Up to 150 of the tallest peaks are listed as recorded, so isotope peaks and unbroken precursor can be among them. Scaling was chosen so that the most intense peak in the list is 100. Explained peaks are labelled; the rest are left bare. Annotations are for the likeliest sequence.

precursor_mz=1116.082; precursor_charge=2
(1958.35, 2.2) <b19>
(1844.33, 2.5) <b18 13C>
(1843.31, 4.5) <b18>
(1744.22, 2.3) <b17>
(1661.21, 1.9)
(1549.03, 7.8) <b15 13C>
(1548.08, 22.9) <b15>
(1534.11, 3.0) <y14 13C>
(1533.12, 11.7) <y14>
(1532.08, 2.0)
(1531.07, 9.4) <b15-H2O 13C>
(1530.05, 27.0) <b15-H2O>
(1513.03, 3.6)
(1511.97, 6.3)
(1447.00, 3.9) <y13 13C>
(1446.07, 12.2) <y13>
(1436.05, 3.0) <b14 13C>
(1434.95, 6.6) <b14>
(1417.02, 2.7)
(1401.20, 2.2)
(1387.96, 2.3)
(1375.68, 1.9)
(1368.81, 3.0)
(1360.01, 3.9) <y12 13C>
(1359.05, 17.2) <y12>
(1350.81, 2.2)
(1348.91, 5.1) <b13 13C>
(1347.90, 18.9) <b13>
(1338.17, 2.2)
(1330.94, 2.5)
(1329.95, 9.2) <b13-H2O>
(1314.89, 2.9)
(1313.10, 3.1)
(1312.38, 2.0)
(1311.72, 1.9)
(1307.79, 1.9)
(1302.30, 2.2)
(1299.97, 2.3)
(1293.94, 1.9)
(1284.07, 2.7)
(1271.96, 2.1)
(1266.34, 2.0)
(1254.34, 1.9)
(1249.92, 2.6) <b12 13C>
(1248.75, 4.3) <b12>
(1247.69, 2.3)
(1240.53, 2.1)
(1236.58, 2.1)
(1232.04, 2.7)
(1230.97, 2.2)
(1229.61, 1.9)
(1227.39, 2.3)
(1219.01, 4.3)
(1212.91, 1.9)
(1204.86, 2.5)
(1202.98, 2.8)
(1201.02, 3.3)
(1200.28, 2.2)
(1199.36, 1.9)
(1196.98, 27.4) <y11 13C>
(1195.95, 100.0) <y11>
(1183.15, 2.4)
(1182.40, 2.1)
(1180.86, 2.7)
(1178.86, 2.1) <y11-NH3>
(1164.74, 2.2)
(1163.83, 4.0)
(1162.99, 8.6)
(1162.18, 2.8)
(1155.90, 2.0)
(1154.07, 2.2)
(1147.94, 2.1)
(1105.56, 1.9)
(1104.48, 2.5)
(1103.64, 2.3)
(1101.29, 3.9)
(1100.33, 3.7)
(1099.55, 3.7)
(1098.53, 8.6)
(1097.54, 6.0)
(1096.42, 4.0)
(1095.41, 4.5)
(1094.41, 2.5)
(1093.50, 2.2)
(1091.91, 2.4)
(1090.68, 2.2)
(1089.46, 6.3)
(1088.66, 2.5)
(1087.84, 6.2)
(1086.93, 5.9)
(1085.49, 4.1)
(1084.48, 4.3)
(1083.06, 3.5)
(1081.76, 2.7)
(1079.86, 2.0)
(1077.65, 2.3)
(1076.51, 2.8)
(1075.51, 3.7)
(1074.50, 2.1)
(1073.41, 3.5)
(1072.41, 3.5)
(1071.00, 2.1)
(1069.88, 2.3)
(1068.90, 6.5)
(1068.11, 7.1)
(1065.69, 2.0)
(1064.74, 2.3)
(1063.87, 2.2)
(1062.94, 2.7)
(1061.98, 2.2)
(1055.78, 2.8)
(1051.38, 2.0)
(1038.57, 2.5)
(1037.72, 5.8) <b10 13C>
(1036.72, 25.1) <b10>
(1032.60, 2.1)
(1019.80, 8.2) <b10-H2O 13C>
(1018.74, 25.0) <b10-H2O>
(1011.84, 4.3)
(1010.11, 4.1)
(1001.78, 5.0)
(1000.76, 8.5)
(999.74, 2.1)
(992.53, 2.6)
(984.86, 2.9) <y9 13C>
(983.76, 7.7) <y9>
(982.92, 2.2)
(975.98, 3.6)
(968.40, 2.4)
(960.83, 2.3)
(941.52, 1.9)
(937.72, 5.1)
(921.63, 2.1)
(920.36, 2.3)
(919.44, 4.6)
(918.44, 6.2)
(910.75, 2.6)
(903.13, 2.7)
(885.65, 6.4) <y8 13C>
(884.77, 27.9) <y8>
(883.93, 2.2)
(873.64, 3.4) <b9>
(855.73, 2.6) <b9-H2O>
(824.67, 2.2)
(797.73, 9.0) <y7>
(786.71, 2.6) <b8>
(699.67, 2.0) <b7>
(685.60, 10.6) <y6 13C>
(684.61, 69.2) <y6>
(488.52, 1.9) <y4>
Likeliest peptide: VLVDGSQSSYPDVSIPVVDVR, 0.99
Modifications: none; Calculated monoisotopic mass: 2230.1481 Da

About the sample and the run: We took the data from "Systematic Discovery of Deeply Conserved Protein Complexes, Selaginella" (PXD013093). The sample was sourced from Selaginella moellendorffii. Cleavage enzyme: trypsin. The measurements were made on Orbitrap Fusion Lumos. Expect fragment mass errors of up to 0.5 m/z.